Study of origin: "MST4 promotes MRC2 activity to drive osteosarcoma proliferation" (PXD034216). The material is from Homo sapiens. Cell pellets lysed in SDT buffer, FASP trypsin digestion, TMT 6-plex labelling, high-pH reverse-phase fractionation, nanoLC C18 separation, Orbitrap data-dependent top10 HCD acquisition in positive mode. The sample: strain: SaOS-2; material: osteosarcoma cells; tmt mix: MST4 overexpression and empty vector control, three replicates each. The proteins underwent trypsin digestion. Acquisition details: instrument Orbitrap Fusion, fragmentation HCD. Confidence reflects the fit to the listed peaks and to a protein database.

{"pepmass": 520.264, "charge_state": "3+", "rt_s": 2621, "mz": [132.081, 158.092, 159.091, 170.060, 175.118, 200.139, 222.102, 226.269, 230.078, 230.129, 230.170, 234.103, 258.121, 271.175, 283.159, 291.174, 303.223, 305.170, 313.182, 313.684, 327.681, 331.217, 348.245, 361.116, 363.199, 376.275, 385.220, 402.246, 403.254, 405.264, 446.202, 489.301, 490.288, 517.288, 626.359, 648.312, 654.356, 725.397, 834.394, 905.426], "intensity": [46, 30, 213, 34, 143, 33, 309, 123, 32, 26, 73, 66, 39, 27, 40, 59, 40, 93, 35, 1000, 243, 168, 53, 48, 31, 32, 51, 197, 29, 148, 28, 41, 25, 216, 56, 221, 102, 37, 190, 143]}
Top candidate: [TMT6plex]-TWHAWMDNIR [confident]
Intensity explained: 48% | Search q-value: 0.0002 | Species: Homo sapiens
Labelled peaks:
175.12 → y_1
402.25 → y_3
648.31 → y_5
834.39 → y_6
905.43 → y_7
331.22 → b_1
654.36 → b_3
327.68 → b_3²⁺
725.40 → b_4
363.20 → b_4²⁺
158.09 → y_1-NH3
271.18 → y_2-NH3
385.22 → y_3-NH3
303.22 → a_1
489.30 → a_2
626.36 → a_3
230.08 → internal DN
230.13 → internal AW-CO
258.12 → internal AW
361.12 → internal MDN
159.09 → immonium W
230.17 → intact tag